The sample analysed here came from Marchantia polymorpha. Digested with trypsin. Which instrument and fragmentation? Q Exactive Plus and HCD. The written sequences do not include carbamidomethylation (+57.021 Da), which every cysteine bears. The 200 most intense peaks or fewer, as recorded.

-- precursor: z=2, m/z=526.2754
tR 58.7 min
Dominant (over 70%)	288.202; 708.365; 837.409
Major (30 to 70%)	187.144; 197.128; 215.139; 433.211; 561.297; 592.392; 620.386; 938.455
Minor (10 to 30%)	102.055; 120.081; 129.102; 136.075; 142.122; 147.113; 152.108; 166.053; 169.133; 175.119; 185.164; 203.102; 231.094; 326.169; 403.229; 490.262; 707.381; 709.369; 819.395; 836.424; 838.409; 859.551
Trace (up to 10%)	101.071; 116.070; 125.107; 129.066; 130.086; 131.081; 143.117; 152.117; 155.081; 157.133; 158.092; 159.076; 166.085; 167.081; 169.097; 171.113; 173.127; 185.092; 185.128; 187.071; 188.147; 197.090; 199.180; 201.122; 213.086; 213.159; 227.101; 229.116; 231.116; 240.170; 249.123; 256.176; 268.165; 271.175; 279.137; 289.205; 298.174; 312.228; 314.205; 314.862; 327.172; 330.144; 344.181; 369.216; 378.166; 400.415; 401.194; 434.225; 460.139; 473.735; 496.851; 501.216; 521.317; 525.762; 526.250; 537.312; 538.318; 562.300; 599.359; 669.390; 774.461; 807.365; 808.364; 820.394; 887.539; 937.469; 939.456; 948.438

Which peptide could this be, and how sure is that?
LTEFASDLR (very strong)

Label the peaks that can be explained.
837.409: y7, 288.202: y2, 708.365: y6, 187.144: a2, 561.297: y5, 215.139: b2, 197.128: b2-H2O, 938.455: y8, 326.169: b3-H2O, 120.081: Imm-F, 490.262: y4, 838.409: y7 M+1, 175.119: y1, 102.055: Imm-E, 709.369: y6 M+1, 819.395: y7-H2O, 403.229: y3, 939.456: y8 M+1, 562.300: y5 M+1, 344.181: b3, 820.394: y7-H2O M+1, 271.175: y2-NH3, 131.081: internal AS-CO, 201.122: internal DL-CO, 159.076: internal AS, 158.092: y1-NH3, 188.147: a2 M+1, 327.172: b3-H2O M+1, 289.205: y2 M+1, 229.116: internal DL, 378.166: internal TEF